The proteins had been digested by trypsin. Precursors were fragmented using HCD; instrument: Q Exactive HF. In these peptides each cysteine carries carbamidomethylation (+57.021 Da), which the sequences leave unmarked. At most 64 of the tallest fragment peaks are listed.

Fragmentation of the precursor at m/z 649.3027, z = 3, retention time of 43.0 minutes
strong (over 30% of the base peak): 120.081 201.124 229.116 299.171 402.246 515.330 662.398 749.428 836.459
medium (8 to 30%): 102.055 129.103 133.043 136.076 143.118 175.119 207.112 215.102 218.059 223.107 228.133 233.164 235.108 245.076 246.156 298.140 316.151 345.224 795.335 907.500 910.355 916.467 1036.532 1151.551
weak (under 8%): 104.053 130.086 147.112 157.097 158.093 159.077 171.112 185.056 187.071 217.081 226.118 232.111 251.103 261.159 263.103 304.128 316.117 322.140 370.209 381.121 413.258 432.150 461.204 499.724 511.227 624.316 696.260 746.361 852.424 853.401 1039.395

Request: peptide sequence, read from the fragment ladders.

At charge 3+, a precursor m/z of 649.3027 gives a neutral mass of 1944.886 Da.

y series from the C-terminal end, starting value H2O + H+ (19.018):
y1 175.119: +156.101 = R
y2 246.156: +71.037 = A
y3 345.224: +99.068 = V
y4 402.246: +57.022 = G
y5 515.330: +113.084 = L/I
y6 662.398: +147.068 = F
y7 749.428: +87.030 = S
y8 836.459: +87.031 = S
y9 907.500: +71.041 = A
y10 1036.532: +129.032 = E
y11 1151.551: +115.019 = D
Difference between MH+ and the last y ion: 794.34 = a gap (residues unknown)

b series, read from the N-terminus, starting from a proton (1.007):
b2 229.116: +228.109 = tentatively D + L/I, or E + V, or M + P, order unknown
b3 316.151: +87.035 = S
b ion 696.260: +380.109 = a gap (residues unknown)
b ion 795.335: +99.075 = V
b ion 910.355: +115.020 = D
b ion 1039.395: +129.040 = E

Partial sequence: <228.109>S<380.109>VDEASSFLGVAR. Read L as L or I.

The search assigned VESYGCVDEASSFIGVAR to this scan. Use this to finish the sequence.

228.109: VE, 228.111 by calculation
380.109: YGC(+57.02), 380.115 by calculation
Whole peptide: calculated 1944.889 Da, measured 1944.886.

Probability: 99%
Assignments:
102.055,Imm-E
120.081,Imm-F
129.103,int(GV-CO)
133.043,Imm-C(cam)
136.076,Imm-Y
143.118,int(IG-CO)
157.097,int(GV)
158.093,y1-NH3
159.077,int(AS)
171.112,int(IG)
175.119,y1
201.124,a2
207.112,int(SF-CO)
215.102,int(VD)
217.081,int(ES)
218.059,int(GC)
223.107,int(SY-CO)
228.133,int(GVA)
229.116,b2
233.164,int(FI-CO)
235.108,int(SF)
245.076,int(DE)
246.156,y2
251.103,int(SY)
261.159,int(FI)
298.140,b3-H2O
304.128,int(SSF-H2O)
316.151,b3
322.140,int(SSF)
345.224,y3
381.121,int(YGC)
402.246,y4
461.204,b4-H2O
515.330,y5
662.398,y6
696.260,b6
749.428,y7
795.335,b7
836.459,y8
907.500,y9
910.355,b8
1036.532,y10
1039.395,b9
1151.551,y11